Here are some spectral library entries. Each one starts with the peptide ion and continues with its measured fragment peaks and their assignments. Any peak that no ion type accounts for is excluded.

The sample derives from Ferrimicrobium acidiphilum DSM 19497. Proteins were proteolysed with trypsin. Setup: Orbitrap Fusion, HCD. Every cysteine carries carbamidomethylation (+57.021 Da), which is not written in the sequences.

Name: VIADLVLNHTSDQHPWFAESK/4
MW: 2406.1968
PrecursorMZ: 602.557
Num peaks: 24
185.165 67 a2
213.160 18 b2
234.146 14 y2
300.157 16 internal IAD
399.226 11 b4
432.718 14 y7(2+)
556.765 12 y9-NH3(2+)
565.280 7 y9(2+)
581.300 6 y5
632.641 9 y16(3+)
670.337 17 y17(3+)
708.677 16 y18(3+)
732.359 100 y19(3+)
770.051 9 y20(3+)
770.388 22 y20(3+) M+1
785.358 12 y13(2+)
833.873 5 y14-NH3(2+)
842.383 15 y14(2+)
864.428 47 y7
889.921 5 y15-H2O(2+)
890.418 12 y15-NH3(2+)
898.924 27 y15(2+)
899.424 34 y15(2+) M+1
948.457 17 y16(2+)
Posterior probability: 99%

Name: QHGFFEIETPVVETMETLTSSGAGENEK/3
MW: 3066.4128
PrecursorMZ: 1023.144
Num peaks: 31
390.200 11 y3
576.265 21 y5
647.297 8 y6
704.321 26 y7
757.370 9 b13(2+)
791.356 30 y8
798.890 22 b14-H2O(2+)
799.391 24 b14-NH3(2+)
859.401 8 b7
860.402 8 b7 M+1
864.415 12 b15-H2O(2+)
878.389 50 y9
937.935 9 b16(2+)
971.436 8 b8-NH3
979.441 100 y10
979.956 18 b17-NH3(2+)
988.451 14 b8
1036.494 8 b18-NH3(2+)
1071.490 12 b9-H2O
1072.477 11 b9-NH3
1087.005 11 b19-NH3(2+)
1089.503 20 b9
1092.523 22 y11
1193.568 33 y12
1268.610 15 b11-NH3
1285.638 9 b11
1322.604 23 y13
1367.672 10 b12-NH3
1384.687 13 b12
1453.645 8 y14
1683.719 8 y16
Posterior probability: 99%